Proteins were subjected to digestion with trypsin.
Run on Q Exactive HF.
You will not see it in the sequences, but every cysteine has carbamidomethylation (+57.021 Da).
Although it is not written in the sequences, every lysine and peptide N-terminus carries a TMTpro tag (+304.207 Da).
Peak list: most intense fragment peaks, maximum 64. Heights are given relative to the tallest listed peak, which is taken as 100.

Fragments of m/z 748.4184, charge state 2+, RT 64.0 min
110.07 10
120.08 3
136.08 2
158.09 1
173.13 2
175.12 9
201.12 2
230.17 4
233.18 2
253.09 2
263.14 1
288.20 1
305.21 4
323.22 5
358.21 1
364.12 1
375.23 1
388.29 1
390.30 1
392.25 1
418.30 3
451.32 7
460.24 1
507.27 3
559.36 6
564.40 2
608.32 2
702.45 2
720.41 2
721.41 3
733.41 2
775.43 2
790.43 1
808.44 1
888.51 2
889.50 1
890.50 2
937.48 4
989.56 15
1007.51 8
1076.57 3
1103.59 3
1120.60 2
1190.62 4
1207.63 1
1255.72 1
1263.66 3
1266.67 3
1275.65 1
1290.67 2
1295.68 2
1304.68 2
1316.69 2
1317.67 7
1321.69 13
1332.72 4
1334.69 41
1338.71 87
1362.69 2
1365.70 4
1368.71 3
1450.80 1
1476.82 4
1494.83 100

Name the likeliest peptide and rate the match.
  SDTLSEAISIR - secure

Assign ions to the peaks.
175.12 [y1] | 288.20 [y2] | 375.23 [y3] | 559.36 [y5] | 775.43 [y7] | 888.51 [y8] | 989.56 [y9] | 392.25 [b1] | 507.27 [b2] | 608.32 [b3] | 721.41 [b4] | 808.44 [b5] | 937.48 [b6] | 158.09 [y1-NH3] | 358.21 [y3-NH3] | 790.43 [b5-H2O] | 1103.59 [b8-H2O] | 1190.62 [b9-H2O] | 305.21 [tag ion]

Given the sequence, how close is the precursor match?
Error in ppm: +0.5 (calculated m/z 748.4180).

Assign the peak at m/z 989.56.
The peak at m/z 989.56 belongs to y9, i.e. the last 9 residues (TLSEAISIR), charge 1+.

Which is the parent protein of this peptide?
Receptor-type tyrosine-protein phosphatase epsilon (Ptpre, B2GV87), residues 556 to 566; number of other genes with the same peptide: 1.

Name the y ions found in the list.
y1, y2, y3, y5, y7, y8 and y9.